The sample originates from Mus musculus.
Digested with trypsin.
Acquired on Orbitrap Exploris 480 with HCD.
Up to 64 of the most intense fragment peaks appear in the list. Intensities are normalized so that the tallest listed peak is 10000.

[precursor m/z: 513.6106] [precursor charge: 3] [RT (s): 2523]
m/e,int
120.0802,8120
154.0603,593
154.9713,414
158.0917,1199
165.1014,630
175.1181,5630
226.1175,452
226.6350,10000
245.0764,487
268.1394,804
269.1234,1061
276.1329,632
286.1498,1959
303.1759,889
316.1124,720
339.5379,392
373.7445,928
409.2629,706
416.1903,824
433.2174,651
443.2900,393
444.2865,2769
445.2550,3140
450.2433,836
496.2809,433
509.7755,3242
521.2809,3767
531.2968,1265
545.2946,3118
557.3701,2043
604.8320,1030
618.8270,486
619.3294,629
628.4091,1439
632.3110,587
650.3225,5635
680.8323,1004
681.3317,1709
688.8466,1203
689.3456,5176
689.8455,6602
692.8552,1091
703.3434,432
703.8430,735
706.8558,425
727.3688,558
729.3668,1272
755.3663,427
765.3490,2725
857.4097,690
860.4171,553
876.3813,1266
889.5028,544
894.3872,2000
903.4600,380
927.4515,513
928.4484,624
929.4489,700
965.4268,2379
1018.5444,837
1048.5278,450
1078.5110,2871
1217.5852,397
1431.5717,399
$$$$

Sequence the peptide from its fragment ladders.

Neutral mass 1537.810 Da (precursor m/z 513.6106, 3+).

In the y series, reading runs from the C-terminus and begins at water plus a proton (19.018):
y1 175.1181: +156.1003 = R
y2 303.1759: +128.0578 = Q
y3 450.2433: +147.0674 = F
y4 521.2809: +71.0376 = A
y5 650.3225: +129.0416 = E
y6 765.3490: +115.0265 = D
y7 894.3872: +129.0382 = E
y8 965.4268: +71.0396 = A
y9 1078.5110: +113.0842 = L/I
Whole peptide (MH+) minus the last y ion: 460.31 = R with the terminal +304.21

b series, N-terminal residue first, counted from a proton (1.007):
b? 889.5028: +888.4955 = an unresolved gap
b? 1018.5444: +129.0416 = E

[+304.2071]-RLAEDEAFQR, calculated mass 1537.817 Da, is the peptide that was matched. These steps cannot tell L from I.

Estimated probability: 0.99
What each peak is: 175.1181 y1; 303.1759 y2; 450.2433 y3; 521.2809 y4; 650.3225 y5; 765.3490 y6; 894.3872 y7; 965.4268 y8; 1078.5110 y9; 889.5028 b5; 445.2550 b5++; 1018.5444 b6; 509.7755 b6++; 545.2946 b7++; 618.8270 b8++; 158.0917 y1-NH3; 286.1498 y2-NH3; 433.2174 y3-NH3; 632.3110 y5-H2O; 876.3813 y7-H2O; 557.3701 b2-NH3; 628.4091 b3-NH3; 245.0764 ED internal; 276.1329 FQ internal; 316.1124 AED internal; 120.0802 imm(F); 619.3294 b8++ 13C